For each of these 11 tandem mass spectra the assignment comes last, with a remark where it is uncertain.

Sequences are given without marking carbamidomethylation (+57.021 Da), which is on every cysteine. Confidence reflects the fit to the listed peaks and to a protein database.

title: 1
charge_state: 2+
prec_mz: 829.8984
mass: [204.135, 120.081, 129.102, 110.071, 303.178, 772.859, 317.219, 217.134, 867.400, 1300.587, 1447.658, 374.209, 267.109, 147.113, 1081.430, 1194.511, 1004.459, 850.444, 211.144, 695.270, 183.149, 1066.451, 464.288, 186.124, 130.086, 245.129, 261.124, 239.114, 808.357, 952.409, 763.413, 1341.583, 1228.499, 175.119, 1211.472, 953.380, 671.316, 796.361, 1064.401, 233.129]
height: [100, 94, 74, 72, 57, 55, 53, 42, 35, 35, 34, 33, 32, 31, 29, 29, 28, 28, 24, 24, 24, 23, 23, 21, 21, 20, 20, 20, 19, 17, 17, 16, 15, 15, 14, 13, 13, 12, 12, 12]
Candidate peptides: unidentified
Precursor neutral mass: 1657.782 Da

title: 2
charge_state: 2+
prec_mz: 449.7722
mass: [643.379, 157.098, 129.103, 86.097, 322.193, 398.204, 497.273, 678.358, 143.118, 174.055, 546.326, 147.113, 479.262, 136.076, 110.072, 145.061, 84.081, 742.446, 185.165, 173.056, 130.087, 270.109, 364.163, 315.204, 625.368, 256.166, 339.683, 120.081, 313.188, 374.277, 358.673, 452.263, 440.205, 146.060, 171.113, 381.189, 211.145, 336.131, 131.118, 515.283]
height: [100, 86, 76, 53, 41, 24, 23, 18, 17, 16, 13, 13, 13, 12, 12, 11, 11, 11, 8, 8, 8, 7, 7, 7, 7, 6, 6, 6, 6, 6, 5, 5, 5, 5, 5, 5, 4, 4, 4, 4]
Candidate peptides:
1) (ac)-IVPGDKVK via the M+1 peak: probable
Elemental formula: C41H72N10O12 | Precursor neutral mass: 897.530 Da (M+1 peak)
Peak identities:
mz,ion
147.11,y(1)
374.28,y(3)
546.33,y(5)
643.38,y(6)
322.19,y(6)^2
742.45,y(7)
129.10,y(1)-H2O
130.09,y(1)-NH3
625.37,y(6)-H2O
313.19,y(6)-H2O^2
270.11,int. PGD
398.20,int. PGDK
497.27,int. PGDKV
84.08,immonium K-NH3
86.10,immonium L/I

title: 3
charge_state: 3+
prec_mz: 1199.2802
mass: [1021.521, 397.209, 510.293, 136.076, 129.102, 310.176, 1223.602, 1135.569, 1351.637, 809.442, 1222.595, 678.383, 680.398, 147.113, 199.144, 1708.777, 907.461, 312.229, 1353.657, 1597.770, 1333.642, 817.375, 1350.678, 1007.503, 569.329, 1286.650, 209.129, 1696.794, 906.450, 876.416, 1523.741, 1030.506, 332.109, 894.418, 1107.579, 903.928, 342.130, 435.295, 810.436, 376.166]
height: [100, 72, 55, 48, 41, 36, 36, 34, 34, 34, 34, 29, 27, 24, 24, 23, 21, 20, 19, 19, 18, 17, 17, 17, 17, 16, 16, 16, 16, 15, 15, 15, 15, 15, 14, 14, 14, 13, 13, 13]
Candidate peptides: unknown
Precursor neutral mass: 3594.819 Da

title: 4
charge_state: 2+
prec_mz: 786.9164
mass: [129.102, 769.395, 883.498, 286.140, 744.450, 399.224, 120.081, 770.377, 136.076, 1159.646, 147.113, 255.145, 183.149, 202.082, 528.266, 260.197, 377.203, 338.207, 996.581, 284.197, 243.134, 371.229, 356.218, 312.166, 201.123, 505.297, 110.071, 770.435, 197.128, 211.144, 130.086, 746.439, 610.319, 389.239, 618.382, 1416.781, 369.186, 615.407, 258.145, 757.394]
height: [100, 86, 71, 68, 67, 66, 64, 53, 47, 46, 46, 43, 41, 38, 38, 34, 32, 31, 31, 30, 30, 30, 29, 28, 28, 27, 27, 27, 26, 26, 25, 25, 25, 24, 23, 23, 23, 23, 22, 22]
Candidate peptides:
1) (ac)-E(pyro)GSIYIHQIKTEK via the M+3 peak: probable
Elemental formula: C71H112N18O22 | Precursor neutral mass: 1571.818 Da (M+3 peak)
Peak identities:
mz,ion
147.11,y(1)
377.20,y(3)
505.30,y(4)
618.38,y(5)
746.44,y(6)
883.50,y(7)
996.58,y(8)
1159.65,y(9)
1416.78,y(12)
129.10,y(1)-H2O
130.09,y(1)-NH3
258.15,y(2)-H2O
110.07,immonium H
136.08,immonium Y

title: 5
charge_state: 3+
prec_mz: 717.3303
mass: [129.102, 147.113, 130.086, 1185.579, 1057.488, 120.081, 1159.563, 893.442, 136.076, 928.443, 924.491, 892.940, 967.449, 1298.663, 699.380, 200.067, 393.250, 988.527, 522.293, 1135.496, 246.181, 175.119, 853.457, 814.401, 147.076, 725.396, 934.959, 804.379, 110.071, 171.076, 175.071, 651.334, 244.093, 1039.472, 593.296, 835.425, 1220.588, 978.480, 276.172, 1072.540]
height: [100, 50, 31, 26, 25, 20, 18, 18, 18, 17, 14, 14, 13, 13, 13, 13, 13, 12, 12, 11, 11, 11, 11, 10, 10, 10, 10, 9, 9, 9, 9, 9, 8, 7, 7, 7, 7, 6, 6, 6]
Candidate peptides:
1) (ac)-SSM(ox)DNEKIKENYEEFVK via the M+2 peak: likely
2) (ac)-SSM(ox)DN(deam)EKIKENYEEFVK via the M+1 peak: unlikely
The 1 Da shift has two readings: isotope or deamidation.
Precursor neutral mass: 2148.969 Da (M+2 peak)
Peak identities, taking the likeliest candidate:
mz,ion
147.11,y(1)
246.18,y(2)
393.25,y(3)
522.29,y(4)
651.33,y(5)
814.40,y(6)
928.44,y(7)
1057.49,y(8)
1185.58,y(9)
593.30,y(9)^2
1298.66,y(10)
835.43,y(13)^2
892.94,y(14)^2
129.10,y(1)-H2O
130.09,y(1)-NH3
1039.47,y(8)-H2O
244.09,int. NE
120.08,immonium F
136.08,immonium Y
893.44,y(14)^2 isotope

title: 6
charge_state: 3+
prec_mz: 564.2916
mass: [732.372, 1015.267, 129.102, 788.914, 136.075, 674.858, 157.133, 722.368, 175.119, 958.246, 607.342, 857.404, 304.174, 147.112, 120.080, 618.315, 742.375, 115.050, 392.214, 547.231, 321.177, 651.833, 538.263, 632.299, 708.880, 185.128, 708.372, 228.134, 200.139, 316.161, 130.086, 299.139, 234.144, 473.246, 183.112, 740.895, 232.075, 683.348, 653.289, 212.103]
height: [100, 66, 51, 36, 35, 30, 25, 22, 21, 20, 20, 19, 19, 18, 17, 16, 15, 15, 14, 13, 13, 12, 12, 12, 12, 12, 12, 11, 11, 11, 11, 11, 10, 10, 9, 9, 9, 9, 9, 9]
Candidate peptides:
1) (ac)-ALDLDRELN(deam)SKASSK via the M+1 peak: probable
Elemental formula: C70H120N20O28 | Precursor neutral mass: 1689.853 Da (M+1 peak)
Peak identities:
mz,ion
147.11,y(1)
234.14,y(2)
321.18,y(3)
392.21,y(4)
607.34,y(6)
304.17,y(6)^2
722.37,y(7)
618.32,y(11)^2
674.86,y(12)^2
732.37,y(13)^2
788.91,y(14)^2
129.10,y(1)-H2O
130.09,y(1)-NH3
708.37,b(6)-H2O
200.14,int. KA

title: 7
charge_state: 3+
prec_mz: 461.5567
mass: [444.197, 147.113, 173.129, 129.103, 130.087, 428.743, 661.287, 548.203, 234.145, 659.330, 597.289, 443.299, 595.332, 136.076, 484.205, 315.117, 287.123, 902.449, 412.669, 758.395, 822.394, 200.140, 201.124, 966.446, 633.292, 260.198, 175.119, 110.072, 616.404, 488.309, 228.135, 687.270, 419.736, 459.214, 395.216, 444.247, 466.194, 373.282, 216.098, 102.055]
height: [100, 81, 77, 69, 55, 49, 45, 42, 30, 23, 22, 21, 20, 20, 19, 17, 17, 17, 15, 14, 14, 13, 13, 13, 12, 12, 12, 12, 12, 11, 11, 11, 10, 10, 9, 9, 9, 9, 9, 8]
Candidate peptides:
1) SLTNGSYSLM(ox)HR via the M+1 peak: confident
Elemental formula: C57H92N18O20S | Precursor neutral mass: 1381.648 Da (M+1 peak)
Peak identities:
mz,ion
175.12,y(1)
459.21,y(3)
659.33,y(5)
822.39,y(6)
966.45,y(8)
201.12,b(2)
395.22,y(3)-CH4SO
595.33,y(5)-CH4SO
758.40,y(6)-CH4SO
902.45,y(8)-CH4SO
173.13,a(2)
110.07,immonium H
136.08,immonium Y

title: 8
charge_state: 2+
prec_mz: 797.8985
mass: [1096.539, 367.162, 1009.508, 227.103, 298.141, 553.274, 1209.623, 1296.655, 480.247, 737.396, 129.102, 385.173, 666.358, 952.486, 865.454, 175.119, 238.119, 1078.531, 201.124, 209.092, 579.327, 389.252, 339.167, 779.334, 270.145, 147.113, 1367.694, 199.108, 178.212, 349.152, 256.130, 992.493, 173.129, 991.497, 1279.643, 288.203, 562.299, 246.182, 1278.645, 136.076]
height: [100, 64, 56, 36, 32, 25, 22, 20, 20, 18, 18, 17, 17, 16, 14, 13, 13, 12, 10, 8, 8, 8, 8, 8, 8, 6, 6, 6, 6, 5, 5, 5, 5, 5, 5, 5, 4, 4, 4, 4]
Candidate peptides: no peptide assigned
Precursor neutral mass: 1593.782 Da

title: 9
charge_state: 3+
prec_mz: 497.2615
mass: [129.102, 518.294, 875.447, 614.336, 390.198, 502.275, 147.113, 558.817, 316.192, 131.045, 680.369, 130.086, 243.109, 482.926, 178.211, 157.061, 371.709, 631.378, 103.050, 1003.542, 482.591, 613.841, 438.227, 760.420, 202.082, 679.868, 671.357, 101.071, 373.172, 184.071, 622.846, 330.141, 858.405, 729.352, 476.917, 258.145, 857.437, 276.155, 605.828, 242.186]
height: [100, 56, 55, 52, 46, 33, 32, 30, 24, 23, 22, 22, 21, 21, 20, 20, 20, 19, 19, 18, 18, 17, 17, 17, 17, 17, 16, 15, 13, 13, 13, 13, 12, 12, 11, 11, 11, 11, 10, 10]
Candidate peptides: no peptide assigned
Precursor neutral mass: 1488.763 Da

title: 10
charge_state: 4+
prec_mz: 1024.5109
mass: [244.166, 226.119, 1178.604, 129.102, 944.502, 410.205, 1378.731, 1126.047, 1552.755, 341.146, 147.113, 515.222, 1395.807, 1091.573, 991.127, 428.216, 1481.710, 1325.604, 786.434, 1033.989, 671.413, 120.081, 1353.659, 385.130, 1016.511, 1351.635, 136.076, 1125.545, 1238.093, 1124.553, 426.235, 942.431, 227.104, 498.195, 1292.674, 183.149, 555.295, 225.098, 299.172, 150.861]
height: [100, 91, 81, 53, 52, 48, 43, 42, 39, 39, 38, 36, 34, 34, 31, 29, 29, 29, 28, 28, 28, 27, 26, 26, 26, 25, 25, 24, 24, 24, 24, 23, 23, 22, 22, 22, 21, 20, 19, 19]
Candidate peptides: unknown
Precursor neutral mass: 4094.014 Da

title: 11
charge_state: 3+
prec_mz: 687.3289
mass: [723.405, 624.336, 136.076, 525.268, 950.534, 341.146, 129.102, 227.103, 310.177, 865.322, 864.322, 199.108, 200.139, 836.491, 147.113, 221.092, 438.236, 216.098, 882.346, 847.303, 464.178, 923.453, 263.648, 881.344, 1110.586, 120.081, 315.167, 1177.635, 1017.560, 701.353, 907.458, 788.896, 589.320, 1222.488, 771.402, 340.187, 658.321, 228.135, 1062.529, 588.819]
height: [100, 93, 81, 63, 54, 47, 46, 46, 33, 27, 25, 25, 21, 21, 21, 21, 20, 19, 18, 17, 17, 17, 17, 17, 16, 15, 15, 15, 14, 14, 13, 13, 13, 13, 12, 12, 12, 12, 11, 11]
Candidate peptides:
1) YGENW(ox)TNPENIVVSGAYK via the M+3 peak: confident
Elemental formula: C92H133N23O31 | Precursor neutral mass: 2058.965 Da (M+3 peak)
Peak identities:
mz,ion
147.11,y(1)
310.18,y(2)
438.24,y(4)
525.27,y(5)
624.34,y(6)
723.41,y(7)
836.49,y(8)
950.53,y(9)
588.82,y(11)^2
221.09,b(2)
464.18,b(4)
881.34,b(7)
129.10,y(1)-H2O
864.32,b(7)-NH3
199.11,int. PE-CO
200.14,int. NI-CO
216.10,int. TN
227.10,int. PE
228.14,int. NI
315.17,int. VSGA
341.15,int. NPE
136.08,immonium Y
589.32,y(11)^2 isotope
865.32,b(7)-NH3 isotope
882.35,b(7) isotope

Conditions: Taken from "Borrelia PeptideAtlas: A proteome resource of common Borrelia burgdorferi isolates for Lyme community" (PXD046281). The sample was obtained from Borreliella burgdorferi.